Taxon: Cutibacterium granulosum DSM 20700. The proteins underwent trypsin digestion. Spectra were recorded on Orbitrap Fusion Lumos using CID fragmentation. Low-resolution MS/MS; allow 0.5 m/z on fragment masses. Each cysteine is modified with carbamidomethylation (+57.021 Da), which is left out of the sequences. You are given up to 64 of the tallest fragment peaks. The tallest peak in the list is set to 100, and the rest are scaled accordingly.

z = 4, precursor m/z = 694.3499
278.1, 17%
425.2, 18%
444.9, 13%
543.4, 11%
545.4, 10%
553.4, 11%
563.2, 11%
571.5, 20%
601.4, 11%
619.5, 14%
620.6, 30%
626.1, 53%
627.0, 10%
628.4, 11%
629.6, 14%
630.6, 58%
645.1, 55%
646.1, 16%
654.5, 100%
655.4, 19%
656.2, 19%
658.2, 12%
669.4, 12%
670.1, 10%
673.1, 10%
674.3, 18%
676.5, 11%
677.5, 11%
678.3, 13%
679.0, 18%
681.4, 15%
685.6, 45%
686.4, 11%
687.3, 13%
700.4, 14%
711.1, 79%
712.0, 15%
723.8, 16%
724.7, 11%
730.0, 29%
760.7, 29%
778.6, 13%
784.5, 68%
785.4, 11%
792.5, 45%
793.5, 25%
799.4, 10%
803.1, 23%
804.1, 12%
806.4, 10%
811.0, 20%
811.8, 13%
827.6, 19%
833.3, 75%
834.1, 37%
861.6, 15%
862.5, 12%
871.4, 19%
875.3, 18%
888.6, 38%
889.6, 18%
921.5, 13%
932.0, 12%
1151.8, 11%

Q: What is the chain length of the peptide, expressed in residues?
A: The peptide has 24 residues.

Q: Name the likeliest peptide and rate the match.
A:
* YNM(ox)YQSLHTTVLGPGAHPVEFQIR (99%)

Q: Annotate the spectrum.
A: 654.5 -> y12^2; 711.1 -> y13^2; 833.3 -> y22^3; 784.5 -> y21^3; 626.1 -> y11^2; 888.6 -> y7; 620.6 -> y17^3; 730.0 -> y20^3; 760.7 -> y14^2; 811.0 -> y15^2; 871.4 -> y7-NH3 or y23^3; 425.2 -> b3; 889.6 -> y7 iso1; 278.1 -> b2; 861.6 -> y16^2; 687.3 -> y19^3; 444.9 -> y7^2; 563.2 -> y4; 628.4 -> b10^2; 545.4 -> y4-H2O

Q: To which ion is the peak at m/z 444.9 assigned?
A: The peak at m/z 444.9 is y7^2: the last 7 residues (PVEFQIR), charge 2+.

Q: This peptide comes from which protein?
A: GTP pyrophosphokinase (H641_01673, U1FEK0), residues 346 to 369 (not unique: other genes encoding it, 1).